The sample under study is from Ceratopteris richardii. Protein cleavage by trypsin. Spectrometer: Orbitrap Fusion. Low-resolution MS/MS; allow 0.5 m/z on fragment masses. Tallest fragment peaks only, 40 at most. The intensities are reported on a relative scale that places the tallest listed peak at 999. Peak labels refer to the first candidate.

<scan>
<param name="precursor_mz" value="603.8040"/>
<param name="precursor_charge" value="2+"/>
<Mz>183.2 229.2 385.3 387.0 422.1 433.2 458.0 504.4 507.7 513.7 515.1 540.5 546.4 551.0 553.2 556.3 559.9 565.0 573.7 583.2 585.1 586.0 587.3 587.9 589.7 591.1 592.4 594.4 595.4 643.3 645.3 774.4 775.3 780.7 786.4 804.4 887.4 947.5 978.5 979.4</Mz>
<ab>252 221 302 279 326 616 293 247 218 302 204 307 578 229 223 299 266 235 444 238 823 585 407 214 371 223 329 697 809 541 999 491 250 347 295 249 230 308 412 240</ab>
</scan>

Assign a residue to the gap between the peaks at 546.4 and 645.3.
Subtraction gives 98.9, which matches the residue mass of valine (V) (99.1).

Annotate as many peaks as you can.
645.3 = y5; 433.2 = y3 or b4; 546.4 = y4; 643.3 = b6-H2O; 774.4 = y6; 978.5 = y8; 775.3 = y6+i; 979.4 = y8+i; 229.2 = b2

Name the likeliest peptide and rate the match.
  EVGFEVLEER [0.99]

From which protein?
SAM-dependent methyltransferase Erg6/SMT-type domain-containing protein (KP509_09G002700, A0A8T2U3H7), residues 293 to 302 (not unique: other genes encoding it, 1).